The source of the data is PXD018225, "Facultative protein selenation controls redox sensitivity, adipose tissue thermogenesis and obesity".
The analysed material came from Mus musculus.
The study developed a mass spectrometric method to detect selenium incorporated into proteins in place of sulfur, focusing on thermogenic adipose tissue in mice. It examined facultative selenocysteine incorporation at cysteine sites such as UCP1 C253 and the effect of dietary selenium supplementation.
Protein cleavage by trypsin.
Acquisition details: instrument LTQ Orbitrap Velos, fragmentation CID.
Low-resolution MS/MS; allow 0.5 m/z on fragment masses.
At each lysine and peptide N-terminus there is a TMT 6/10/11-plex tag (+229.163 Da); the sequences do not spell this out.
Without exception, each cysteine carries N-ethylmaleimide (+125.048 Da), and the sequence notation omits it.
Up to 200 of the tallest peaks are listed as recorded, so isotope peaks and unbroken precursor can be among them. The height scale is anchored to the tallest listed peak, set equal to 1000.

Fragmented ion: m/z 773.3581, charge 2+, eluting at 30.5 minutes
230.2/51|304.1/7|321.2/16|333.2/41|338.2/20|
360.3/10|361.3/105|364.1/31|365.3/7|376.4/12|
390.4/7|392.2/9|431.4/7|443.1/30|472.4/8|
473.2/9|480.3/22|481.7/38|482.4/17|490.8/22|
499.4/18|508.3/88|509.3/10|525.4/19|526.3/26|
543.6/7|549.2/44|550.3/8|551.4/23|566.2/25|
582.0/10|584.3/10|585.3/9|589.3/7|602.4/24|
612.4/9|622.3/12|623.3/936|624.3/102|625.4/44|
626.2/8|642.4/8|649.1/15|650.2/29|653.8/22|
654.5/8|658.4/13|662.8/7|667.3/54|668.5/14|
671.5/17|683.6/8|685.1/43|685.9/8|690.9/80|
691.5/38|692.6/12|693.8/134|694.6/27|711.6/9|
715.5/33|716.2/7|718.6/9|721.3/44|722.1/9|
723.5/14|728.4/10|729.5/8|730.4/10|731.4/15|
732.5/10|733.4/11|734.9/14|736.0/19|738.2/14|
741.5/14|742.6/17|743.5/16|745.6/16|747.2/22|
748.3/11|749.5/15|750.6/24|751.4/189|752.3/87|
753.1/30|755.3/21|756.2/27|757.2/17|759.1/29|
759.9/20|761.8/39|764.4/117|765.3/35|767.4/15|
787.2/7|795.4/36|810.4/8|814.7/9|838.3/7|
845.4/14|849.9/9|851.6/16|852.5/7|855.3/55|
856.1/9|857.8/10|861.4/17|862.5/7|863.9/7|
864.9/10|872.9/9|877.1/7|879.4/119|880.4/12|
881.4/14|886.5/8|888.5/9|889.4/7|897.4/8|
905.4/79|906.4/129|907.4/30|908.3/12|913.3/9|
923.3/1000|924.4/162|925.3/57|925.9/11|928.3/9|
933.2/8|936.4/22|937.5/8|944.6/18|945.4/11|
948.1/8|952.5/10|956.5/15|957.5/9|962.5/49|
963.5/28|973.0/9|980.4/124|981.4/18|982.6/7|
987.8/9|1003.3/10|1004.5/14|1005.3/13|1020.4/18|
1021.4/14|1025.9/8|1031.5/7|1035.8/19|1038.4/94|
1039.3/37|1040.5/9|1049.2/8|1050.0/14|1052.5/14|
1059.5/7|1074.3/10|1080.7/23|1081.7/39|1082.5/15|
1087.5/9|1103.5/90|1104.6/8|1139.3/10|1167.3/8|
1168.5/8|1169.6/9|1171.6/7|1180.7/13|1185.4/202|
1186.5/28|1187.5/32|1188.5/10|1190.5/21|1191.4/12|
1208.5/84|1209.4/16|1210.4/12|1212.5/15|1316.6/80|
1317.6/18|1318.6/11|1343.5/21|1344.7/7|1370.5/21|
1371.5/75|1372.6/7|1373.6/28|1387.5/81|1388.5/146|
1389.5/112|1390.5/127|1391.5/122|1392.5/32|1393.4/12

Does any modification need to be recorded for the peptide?
Nope.

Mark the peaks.
566.2 y_3, 667.3 y_4, 795.4 y_5, 923.3 y_6, 1038.4 y_7, 1185.4 y_8, 361.3 b_1, 508.3 b_2, 623.3 b_3, 751.4 b_4, 879.4 b_5, 980.4 b_6, 1208.5 b_7, 1371.5 b_8, 549.2 y_3-NH3, 650.2 y_4-NH3, 905.4 y_6-H2O, 906.4 y_6-NH3, 962.5 b_6-H2O, 1190.5 b_7-H2O, 333.2 a_1, 480.3 a_2, 764.4 parent-H2O^2, 509.3 b_2 isotope, 550.3 y_3-NH3 isotope, 624.3 b_3 isotope, 668.5 y_4 isotope, 752.3 b_4 isotope, 880.4 b_5 isotope, 907.4 y_6-NH3 isotope, 924.4 y_6 isotope, 981.4 b_6 isotope, 1039.3 y_7 isotope, 1186.5 y_8 isotope, 1209.4 b_7 isotope, 1372.6 b_8 isotope

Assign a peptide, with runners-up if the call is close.
MFDQQTCYR
ID confidence: confident
Other contenders: none

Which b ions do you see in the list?
b1, b2, b3, b4, b5, b6, b7 and b8.

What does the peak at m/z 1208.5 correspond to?
That's b_7 at m/z 1208.5, in other words the first 7 residues (MFDQQTC), charge 1+.